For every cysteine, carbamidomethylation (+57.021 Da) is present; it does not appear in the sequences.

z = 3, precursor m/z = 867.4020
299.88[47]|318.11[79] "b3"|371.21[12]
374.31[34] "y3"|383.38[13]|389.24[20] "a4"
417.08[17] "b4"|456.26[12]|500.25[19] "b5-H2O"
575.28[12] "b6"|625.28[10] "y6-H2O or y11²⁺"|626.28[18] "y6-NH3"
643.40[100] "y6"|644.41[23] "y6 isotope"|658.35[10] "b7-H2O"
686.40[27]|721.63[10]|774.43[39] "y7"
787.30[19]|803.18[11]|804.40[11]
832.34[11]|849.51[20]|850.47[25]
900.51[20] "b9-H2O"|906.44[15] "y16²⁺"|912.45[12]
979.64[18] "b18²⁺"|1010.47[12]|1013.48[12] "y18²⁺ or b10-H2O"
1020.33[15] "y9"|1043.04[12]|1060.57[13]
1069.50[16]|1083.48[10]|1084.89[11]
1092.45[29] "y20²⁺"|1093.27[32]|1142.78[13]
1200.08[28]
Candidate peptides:
1) TTDVTGTIELPEGVEM[+15.9949]VMPGDNIK with a calcium ion in place of two protons (+37.947 Da) (unlocalised) (confidence 40%)
2) other (confidence 60%)

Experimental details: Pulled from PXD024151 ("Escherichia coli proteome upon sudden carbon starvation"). Sample: Escherichia coli. Cells lysed in urea/SDS with bead beating, reduced, alkylated, S-trap trypsin digestion, C18 desalting; nano reversed-phase C18 LC, 150 min gradient, LTQ Orbitrap Elite data-dependent top-20 CID. Recorded for this sample: material: cells. Proteins were subjected to digestion with trypsin. Mass spectrometer LTQ Orbitrap Elite, fragmentation CID. Fragment masses are of low resolution, good to about 0.5 m/z.